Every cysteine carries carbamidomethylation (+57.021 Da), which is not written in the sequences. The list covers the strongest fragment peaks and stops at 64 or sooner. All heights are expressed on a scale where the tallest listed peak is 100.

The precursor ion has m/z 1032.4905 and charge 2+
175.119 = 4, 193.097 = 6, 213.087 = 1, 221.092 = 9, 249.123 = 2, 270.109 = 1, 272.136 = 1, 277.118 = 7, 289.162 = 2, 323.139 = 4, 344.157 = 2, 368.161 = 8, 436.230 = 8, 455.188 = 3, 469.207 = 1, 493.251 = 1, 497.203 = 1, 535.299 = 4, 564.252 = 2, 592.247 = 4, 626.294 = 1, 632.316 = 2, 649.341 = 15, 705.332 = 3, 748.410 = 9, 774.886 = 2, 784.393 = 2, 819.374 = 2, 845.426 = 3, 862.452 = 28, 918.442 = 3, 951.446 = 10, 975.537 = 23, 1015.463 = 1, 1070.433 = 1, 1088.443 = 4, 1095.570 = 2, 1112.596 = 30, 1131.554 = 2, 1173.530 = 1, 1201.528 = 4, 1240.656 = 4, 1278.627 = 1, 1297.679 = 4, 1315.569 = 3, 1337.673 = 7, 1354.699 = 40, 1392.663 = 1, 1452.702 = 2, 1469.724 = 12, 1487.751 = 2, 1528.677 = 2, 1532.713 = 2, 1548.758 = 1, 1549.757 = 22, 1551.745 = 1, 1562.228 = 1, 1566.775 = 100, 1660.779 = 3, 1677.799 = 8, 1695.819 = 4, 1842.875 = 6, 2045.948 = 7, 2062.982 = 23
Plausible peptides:
- GYFEPDGGQHLNVNVFNR via the M+1 peak (prob. 0.90)
Calculated mass: 2061.9657 Da
Residues whose order the peaks leave open: G1-Y2
Fragment assignments: y14 (1566.775), y12 (1354.699), y9 (1112.596), y7 (862.452), y8 (975.537), p (2062.982), y14-NH3 (1549.757), y5 (649.341), y13 (1469.724), b2 (221.092), y6 (748.410), y3 (436.230), b3 (368.161), y15-H2O (1677.799), FE internal (277.118), y12-NH3 (1337.673), a2 (193.097), y16 (1842.875), y10 (1240.656), PDGGQH internal (592.247), y11 (1297.679), y15 (1695.819), y4 (535.299), b11 (1201.528), b10 (1088.443), y1 (175.119), PDGGQ internal (455.188), y7-NH3 (845.426), b12 (1315.569), FE-CO internal (249.123), y2 (289.162), y13-NH3 (1452.702), y9-NH3 (1095.570), y14-H2O++ (774.886), y5-NH3 (632.316), b14 (1528.677), a11 (1173.530), b4 (497.203), y2-NH3 (272.136), PD internal (213.087), b10-H2O (1070.433), a4 (469.207), QHLN internal (493.251), y14-H2O (1548.758), PDG internal (270.109)

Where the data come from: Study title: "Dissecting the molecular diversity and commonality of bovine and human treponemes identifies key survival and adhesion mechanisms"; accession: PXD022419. Recorded for this sample: organism: Treponema phagedenis; material: cell pellet. Digestion of the proteins employed trypsin. Mass spectrometer used: Q Exactive.